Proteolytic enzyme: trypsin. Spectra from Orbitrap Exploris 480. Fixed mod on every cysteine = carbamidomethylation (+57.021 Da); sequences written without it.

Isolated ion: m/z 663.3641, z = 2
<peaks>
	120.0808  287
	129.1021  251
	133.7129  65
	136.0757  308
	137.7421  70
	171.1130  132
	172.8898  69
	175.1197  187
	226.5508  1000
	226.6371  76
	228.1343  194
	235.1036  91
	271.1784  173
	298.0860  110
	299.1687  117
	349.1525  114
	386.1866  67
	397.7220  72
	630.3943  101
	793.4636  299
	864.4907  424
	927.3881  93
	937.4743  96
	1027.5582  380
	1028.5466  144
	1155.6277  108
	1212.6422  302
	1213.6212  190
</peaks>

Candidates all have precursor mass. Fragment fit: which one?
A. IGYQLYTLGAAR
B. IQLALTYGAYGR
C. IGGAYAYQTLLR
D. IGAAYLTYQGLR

It's C: IGGAYAYQTLLR. How many b and y ions match? 5 for A, 2 for B, 10 for C and 4 for D.

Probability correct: 0.99
Peak assignments: 136.08 imm Y; 171.11 b2; 175.12 y1; 228.13 b3; 271.18 y2-NH3; 299.17 b4; 349.15 int GGAY; 630.39 y5; 793.46 y6; 864.49 y7; 1027.56 y8; 1155.63 y10; 1212.64 y11